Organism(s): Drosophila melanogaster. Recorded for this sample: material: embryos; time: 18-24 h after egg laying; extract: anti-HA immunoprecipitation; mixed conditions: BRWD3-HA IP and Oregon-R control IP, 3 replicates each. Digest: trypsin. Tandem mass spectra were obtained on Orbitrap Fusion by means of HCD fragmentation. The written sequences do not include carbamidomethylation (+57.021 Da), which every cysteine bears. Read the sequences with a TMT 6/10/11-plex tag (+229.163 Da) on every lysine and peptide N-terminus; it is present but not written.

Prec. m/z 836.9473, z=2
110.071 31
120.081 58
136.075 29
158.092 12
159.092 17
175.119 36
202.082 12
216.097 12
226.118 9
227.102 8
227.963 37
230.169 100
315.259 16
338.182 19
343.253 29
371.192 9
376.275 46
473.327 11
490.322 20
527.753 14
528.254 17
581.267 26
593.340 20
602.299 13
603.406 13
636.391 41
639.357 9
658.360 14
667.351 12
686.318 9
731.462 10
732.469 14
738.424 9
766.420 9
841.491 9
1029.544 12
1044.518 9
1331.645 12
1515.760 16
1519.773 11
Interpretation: LFLQFVDNEYR
Assignment confidence: 99%
Modifications: only the fixed ones
Explained intensity: 45%
Bonds covered: 7 of 10
Protein: Uncharacterized protein (Dmel\CG4554, Q9W246)
Measured neutral mass: 1671.880 Da
Residues whose order the peaks leave open: F5-D7, N8-E9
Assigned peaks: immonium F at 120.081 | immonium Y at 136.075 | y1-NH3 at 158.092 | y1 at 175.119 | whole tag at 230.169 | a1 at 315.259 | y2 at 338.182 | b1 at 343.253 | b2 at 490.322 | y4 at 581.267 | b3 at 603.406 | b4 at 731.462